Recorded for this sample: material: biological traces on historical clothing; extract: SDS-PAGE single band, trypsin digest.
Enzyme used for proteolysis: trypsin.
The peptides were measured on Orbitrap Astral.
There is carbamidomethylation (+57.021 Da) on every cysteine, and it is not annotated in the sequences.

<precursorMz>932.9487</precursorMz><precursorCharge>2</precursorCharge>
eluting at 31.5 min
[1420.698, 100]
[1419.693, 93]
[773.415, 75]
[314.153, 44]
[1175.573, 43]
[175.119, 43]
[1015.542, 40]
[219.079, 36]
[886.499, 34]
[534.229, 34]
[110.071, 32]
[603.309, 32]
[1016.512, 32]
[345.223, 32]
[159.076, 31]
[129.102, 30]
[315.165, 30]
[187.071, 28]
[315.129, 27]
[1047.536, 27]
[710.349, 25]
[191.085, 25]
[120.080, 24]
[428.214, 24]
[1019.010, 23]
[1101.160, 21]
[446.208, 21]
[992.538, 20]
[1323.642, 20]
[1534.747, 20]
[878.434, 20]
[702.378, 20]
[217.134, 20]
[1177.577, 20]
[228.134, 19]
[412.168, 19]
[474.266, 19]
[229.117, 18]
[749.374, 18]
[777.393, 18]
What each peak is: 120.08 = imm. F | 175.12 = y1 | 191.09 = a2 | 219.08 = b2 | 228.13 = int(IN) | 229.12 = int(VE) | 314.15 = b3-18 | 315.17 = int(SIN) | 345.22 = y3 | 446.21 = b4 | 474.27 = y4 | 603.31 = y5 | 702.38 = y6 | 710.35 = y12^2+ | 773.42 = y7 | 886.50 = y8 | 1015.54 = y9 | 1175.57 = y10 | 1419.69 = y12 | 1420.70 = y12 isotope
Plausible peptides: {"MSINPFCEIAVEEAVR": "almost certain, 99%"}
PTMs: only the fixed ones; Molecular formula: C80H129N21O26S2; Precursor error: -1.6 ppm; Intensity explained: 61%; Bond coverage: 11 of 15; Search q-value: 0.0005; Observed mass: 1863.883 Da